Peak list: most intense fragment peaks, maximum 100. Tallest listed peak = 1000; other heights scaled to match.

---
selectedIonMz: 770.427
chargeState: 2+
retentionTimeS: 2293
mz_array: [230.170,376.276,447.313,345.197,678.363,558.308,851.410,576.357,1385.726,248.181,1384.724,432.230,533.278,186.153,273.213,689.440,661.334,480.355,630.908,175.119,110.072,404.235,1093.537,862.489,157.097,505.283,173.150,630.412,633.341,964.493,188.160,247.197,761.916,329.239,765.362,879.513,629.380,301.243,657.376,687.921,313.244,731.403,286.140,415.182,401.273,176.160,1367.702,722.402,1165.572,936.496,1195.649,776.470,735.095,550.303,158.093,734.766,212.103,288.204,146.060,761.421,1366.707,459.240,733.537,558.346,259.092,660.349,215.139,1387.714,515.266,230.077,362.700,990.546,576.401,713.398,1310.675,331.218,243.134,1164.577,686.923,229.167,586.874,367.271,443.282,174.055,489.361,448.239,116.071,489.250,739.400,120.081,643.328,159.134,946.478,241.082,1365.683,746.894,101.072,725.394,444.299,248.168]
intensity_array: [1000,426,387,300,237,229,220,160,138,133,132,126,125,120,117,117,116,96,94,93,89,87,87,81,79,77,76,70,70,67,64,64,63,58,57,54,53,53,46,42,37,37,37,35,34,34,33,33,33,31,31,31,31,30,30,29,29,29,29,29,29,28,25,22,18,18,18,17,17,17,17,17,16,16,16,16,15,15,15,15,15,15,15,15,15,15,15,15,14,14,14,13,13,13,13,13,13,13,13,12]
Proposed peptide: (+229.16)-DSTQW(+3.99)LEAK(+229.16)
Assignment confidence: highly likely, 90%
Also possible: -
PTMs: a TMT 6/10/11-plex tag on the N-terminus, oxidation to kynurenine on W5 and a TMT 6/10/11-plex tag on K9
Molecular formula: C62[13C]8H112N14[15N]2O22
Calculated mass: 1538.8346 Da
Share of listed intensity explained: 54%
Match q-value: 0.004
Source protein: Dystrophin (Dmd, P11531)
Fragment annotation:
y1+	376.276
y2+	447.313
y3+	576.357
y4+	689.440
y5+	879.513
y8+	1195.649
b1+	345.197
b2+	432.230
b3+	533.278
b4+	661.334
b5+	851.410
b6+	964.493
b7+	1093.537
b8+	1164.577
y3-H2O+	558.346
y5-NH3+	862.489
y6-NH3+	990.546
b3-H2O+	515.266
b4-H2O+	643.328
b6-H2O+	946.478
a2+	404.235
a3+	505.283
a4+	633.341
a6+	936.496
parent-H2O++	761.421
parent-NH3++	761.916
Imm-Q	101.072
whole tag	230.170

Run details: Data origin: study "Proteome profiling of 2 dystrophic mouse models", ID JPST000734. The analysed material came from Mus musculus. Protease: trypsin. Acquired on Q Exactive with HCD.